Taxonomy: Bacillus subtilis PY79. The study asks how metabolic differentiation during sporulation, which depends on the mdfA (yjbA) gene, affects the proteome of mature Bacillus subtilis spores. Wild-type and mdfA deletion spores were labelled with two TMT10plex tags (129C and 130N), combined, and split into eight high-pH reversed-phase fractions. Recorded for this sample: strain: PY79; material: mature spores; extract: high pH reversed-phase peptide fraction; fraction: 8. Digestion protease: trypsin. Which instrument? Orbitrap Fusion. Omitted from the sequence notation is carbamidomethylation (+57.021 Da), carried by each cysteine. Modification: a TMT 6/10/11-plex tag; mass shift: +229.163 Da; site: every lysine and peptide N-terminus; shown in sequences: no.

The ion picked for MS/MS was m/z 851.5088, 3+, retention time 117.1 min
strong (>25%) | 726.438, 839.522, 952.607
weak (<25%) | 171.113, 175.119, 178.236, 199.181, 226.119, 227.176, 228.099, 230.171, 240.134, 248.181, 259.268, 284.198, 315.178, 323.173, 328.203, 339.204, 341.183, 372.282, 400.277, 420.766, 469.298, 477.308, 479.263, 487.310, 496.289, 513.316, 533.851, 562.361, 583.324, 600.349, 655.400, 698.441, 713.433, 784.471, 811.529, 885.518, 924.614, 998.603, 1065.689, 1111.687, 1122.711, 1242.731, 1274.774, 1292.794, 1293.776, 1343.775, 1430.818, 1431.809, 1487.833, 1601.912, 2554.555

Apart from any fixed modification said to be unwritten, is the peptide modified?
Nope.

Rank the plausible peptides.
GISPAALIIGSTMLITALSPQIR
Match confidence: almost certain

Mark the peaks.
171.113 int(IG), 175.119 y1, 199.181 int(LI-CO), 226.119 int(PQ), 227.176 int(LI), 230.171 intact tag, 240.134 int(PAA), 284.198 int(IIG), 339.204 int(PQI), 372.282 a2, 400.277 b2, 469.298 b3-H2O, 487.310 b3, 496.289 y4-NH3, 513.316 y4, 583.324 y5-NH3, 600.349 y5, 655.400 b5, 698.441 a6, 713.433 y6, 726.438 b6, 784.471 y7, 811.529 a7, 839.522 b7, 885.518 y8, 924.614 a8, 952.607 b8, 998.603 y9, 1065.689 b9, 1111.687 y10, 1122.711 b10, 1242.731 y11, 1292.794 b12-H2O, 1343.775 y12, 1430.818 y13, 1487.833 y14

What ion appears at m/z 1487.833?
Peak m/z 1487.833 -> y14: the last 14 residues (GSTMLITALSPQIR), charge 1+.

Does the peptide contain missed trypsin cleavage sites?
Count: 0.